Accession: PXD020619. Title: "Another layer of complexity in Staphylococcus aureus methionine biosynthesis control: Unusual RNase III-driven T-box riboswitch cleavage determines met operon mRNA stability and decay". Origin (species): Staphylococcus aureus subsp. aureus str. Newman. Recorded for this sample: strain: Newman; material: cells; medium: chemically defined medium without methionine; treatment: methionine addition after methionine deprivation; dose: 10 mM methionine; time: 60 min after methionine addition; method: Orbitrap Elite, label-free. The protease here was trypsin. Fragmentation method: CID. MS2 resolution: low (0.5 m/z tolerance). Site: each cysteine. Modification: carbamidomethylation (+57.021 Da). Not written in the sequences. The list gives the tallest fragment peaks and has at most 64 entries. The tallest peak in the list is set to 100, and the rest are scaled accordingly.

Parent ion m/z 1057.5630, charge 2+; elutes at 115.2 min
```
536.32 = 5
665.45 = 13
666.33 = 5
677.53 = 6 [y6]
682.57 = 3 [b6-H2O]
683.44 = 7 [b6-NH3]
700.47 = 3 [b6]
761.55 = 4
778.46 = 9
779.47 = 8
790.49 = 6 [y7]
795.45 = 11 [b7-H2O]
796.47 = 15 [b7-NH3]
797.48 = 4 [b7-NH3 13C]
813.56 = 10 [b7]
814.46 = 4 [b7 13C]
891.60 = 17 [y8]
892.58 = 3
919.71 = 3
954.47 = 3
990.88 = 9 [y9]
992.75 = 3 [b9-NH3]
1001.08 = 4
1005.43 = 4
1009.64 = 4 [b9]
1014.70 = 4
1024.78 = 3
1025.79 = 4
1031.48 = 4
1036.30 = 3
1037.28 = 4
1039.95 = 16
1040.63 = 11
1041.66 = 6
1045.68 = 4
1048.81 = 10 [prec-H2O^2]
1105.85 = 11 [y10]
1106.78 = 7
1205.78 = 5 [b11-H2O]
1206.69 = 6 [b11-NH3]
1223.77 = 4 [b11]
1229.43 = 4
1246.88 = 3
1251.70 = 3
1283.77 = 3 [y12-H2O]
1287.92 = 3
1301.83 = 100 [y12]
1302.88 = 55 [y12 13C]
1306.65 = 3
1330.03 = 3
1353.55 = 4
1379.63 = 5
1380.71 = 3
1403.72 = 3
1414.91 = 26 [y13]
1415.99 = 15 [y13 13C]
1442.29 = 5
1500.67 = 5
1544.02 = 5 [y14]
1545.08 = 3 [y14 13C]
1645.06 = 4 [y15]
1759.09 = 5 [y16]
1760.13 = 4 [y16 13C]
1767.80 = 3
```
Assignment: QNINTELPVDVTICSGLIK - almost certain, 99%
Chemical formula: C91H156N24O31S | Calculated mass: 2113.1089 Da | Matched intensity: 67% | Bond coverage: 10 of 18 | Protein match: Ribosomal RNA small subunit methyltransferase E (NWMN_1480, A0A0H3K8T5) | Protein positions: 69-87 | Taxon: Staphylococcus aureus